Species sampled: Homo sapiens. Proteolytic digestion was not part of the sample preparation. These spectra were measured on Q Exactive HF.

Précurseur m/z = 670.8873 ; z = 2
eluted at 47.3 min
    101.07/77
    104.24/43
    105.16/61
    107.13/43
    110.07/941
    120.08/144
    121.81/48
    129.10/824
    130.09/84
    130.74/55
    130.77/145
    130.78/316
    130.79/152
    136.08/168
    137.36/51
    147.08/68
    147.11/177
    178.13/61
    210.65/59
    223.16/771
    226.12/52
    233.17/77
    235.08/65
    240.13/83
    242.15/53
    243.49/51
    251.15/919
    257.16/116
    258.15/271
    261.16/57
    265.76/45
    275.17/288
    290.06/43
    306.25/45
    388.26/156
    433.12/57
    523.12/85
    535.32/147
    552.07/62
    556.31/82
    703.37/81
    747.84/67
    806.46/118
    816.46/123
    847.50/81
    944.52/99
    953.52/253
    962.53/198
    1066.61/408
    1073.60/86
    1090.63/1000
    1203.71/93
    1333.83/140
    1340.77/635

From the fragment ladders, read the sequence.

A neutral mass of 1339.760 Da follows from the precursor at m/z 670.8873 with charge 2+.

Start at 19.018 (water plus a proton) and follow the y series from the C-terminus:
y1 147.11: +128.09 = K
y2 275.17: +128.06 = Q
y3 388.26: +113.09 = L/I
y4 535.32: +147.06 = F
y 847.50: +312.18 = a gap (residues unknown)
y 962.53: +115.03 = D
y 1090.63: +128.10 = K
y 1203.71: +113.08 = L/I
Mass difference, last y ion to MH+: 137.06 = H

For the b series, read from the N-terminus and start from a proton (1.007):
b2 251.15: +250.14 = possibly H + L/I
b 806.46: +555.31 = a gap (residues unknown)
b 953.52: +147.06 = F
b 1066.61: +113.09 = L/I
From the final b ion to the full peptide (MH+, water subtracted): 256.15 = possibly K + Q

Combined: HLKD{312.18}FLQK. These steps give only the mass of each gap. I and L are not distinguished.

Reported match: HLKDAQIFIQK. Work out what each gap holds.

312.18: AQI, 312.180 by calculation
The whole peptide comes to 1339.761 Da, against 1339.760 measured.

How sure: 85%
Not ruled out: HLKDAQLFIQK (confidence 10%)
Marked peaks (top candidate):
147.11  y(1)
275.17  y(2)
388.26  y(3)
535.32  y(4)
847.50  y(7)
962.53  y(8)
1090.63  y(9)
1203.71  y(10)
251.15  b(2)
806.46  b(7)
953.52  b(8)
1066.61  b(9)
129.10  y(1)-18
130.09  y(1)-17
257.16  y(2)-18
258.15  y(2)-17
944.52  y(8)-18
1073.60  y(9)-17
223.16  a(2)
1340.77  precursor
233.17  internal IF-28
242.15  internal QI
261.16  internal IF
101.07  imm. Q
110.07  imm. H
120.08  imm. F